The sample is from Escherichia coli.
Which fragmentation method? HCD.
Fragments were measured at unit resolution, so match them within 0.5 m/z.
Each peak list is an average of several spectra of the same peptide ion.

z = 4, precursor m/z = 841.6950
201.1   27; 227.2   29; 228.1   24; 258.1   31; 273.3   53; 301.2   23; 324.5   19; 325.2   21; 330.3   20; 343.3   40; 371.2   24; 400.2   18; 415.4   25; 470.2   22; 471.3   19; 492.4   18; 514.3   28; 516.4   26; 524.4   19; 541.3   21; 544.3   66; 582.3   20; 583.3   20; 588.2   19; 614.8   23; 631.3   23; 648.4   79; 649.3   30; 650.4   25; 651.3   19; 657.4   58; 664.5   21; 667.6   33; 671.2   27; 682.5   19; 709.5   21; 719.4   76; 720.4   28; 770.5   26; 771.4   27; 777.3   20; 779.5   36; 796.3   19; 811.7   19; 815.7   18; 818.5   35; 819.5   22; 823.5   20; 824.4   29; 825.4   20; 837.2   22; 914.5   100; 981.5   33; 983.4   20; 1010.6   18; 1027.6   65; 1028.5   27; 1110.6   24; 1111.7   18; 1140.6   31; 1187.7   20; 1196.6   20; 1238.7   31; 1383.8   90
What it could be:
1. AEGIPTLGTAVYGAAQGLLSALAGAEYVAPYVNR | 90%
Elemental formula: C152H239N39O47; Cleavages seen: 12 of 33
Fragment matches: 201.1 b2; 258.1 b3; 371.2 b4; 541.3 a6; 631.3 y5-NH3; 648.4 y5; 649.3 y5 iso1; 664.5 b7-H2O; 682.5 b7; 719.4 y6; 720.4 y6 iso1; 770.5 b17-H2O++; 779.5 b17++; 818.5 y7; 819.5 y7 iso1; 837.2 parent-H2O++++; 981.5 y8; 1010.6 b11; 1110.6 y9; 1111.7 y9 iso1; 1238.7 y11